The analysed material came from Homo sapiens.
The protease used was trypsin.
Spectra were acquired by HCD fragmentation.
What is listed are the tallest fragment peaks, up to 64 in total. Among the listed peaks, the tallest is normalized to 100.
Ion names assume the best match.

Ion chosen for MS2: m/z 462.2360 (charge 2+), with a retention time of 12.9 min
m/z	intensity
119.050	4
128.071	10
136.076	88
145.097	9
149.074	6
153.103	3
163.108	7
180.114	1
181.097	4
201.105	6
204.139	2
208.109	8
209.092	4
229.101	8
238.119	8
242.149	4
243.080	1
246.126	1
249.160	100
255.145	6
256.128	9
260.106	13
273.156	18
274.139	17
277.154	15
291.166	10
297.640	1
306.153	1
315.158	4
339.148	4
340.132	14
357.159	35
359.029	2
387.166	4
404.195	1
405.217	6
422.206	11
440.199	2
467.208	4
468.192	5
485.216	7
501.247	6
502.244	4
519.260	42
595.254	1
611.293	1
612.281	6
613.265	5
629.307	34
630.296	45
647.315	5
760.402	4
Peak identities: 422.206 = y3 +M[Oxidation]QK, 519.260 = y4 +P, 647.315 = y5 +Q, 760.402 = y6 +I, 277.154 = b2 +YI, 405.217 = b3 +Q, 404.195 = y3-H2O, 501.247 = y4-H2O, 630.296 = y5-NH3, 249.160 = a2, 242.149 = internal IQ, 136.076 = Imm-Y
Candidates, best first:
#1 YIQPM[Oxidation]QK (confidence 95%)
Molecular formula: C41H66N10O12S | Monoisotopic mass: 922.4582 Da | Precursor mass error: -0.9 ppm | Backbone bonds with an ion: 4 of 6 | Protein match: Collagen alpha-2(VIII) chain (COL8A2, P25067) | Measured neutral mass: 922.457 Da